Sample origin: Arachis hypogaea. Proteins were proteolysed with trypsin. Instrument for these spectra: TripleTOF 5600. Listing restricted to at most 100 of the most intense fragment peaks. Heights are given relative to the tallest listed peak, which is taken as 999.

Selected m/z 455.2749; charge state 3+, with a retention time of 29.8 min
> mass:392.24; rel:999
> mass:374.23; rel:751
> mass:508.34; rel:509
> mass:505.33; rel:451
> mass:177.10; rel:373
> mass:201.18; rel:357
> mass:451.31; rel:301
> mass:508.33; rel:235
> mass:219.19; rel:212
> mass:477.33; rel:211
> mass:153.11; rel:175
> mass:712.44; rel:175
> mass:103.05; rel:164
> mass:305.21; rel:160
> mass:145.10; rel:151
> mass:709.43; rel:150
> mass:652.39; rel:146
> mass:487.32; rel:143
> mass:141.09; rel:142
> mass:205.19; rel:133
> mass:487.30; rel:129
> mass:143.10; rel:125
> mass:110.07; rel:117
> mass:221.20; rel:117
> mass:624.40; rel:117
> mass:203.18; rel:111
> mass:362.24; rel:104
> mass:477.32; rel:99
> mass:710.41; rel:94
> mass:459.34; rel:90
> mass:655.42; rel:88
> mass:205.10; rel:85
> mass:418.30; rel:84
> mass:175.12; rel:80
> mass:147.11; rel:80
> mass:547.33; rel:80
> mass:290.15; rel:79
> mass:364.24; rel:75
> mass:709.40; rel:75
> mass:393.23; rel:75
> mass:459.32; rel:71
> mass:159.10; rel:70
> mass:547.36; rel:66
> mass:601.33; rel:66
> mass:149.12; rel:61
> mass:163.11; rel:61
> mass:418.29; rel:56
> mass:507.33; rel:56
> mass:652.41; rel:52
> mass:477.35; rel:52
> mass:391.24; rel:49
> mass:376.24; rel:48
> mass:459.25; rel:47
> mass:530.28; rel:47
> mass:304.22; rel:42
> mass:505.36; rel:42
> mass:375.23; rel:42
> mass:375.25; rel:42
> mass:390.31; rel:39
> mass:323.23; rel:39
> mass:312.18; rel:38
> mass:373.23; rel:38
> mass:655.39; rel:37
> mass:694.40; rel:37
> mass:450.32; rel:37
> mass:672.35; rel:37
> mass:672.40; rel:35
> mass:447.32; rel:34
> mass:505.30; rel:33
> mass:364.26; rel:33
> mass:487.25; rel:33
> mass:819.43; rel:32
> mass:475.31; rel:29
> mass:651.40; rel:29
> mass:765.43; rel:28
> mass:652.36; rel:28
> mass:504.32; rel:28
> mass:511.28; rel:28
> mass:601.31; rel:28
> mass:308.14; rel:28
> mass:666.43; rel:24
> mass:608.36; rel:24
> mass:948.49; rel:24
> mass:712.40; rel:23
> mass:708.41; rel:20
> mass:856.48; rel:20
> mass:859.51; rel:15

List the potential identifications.
(itraq8)-SLFGFGK(itraq8) - strong; alternatively (itraq8)-SIFGFGK(itraq8) - very weak

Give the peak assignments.
392.24 is b1, 451.31 is y1, 477.33 is a2, 487.32 is b2-H2O, 505.33 is b2, 508.34 is y2, 624.40 is a3, 652.39 is b3, 709.43 is b4, 712.44 is y4, 856.48 is b5, 859.51 is y5

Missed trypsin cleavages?
Missed sites: 0.